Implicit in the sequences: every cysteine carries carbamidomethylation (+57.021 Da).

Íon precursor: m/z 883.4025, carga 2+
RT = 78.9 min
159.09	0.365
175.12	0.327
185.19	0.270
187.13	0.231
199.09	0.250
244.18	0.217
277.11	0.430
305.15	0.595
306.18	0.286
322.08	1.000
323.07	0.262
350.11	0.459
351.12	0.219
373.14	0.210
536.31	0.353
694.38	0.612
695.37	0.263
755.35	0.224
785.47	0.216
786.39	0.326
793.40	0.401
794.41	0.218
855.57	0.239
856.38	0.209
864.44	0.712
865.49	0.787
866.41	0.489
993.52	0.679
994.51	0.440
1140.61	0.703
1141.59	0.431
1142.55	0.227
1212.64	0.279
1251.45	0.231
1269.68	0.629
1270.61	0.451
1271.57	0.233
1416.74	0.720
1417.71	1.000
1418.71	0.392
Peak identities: {"175.12": "y(1) +R", "306.18": "y(2) +M", "694.38": "y(6)", "793.40": "y(7) +V", "864.44": "y(8) +A", "993.52": "y(9) +E", "1140.61": "y(10) +F", "1269.68": "y(11) +E", "1416.74": "y(12) +F", "350.11": "b(2) +WY", "755.35": "b(5)-18", "322.08": "a(2)", "695.37": "y(6) isotope", "794.41": "y(7) isotope", "994.51": "y(9) isotope", "1141.59": "y(10) isotope", "1270.61": "y(11) isotope"}
Putative peptide: WYFEFEAVTTGEMR
Estimated confidence: very high
Mods: none | Chemical formula: C82H112N18O24S | Monoisotopic mass: 1764.7818 Da | Precursor mass error: +4.9 ppm | Explained intensity: 52% | Bonds covered: 9 of 13 | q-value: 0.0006 | Neutral mass: 1764.790 Da | Order not shown by the fragments: W1-Y2, T9-E12

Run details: Sample from Homo sapiens. Recorded for this sample: material: skeletal muscle biopsy; clinical group: healthy (no neuromuscular disorder); extract: whole tissue protein lysate, tryptic digest. Proteolysis was carried out with trypsin. Instrument: Orbitrap Fusion Lumos; fragmentation: HCD. Fragment m/z values are accurate only to about 0.5.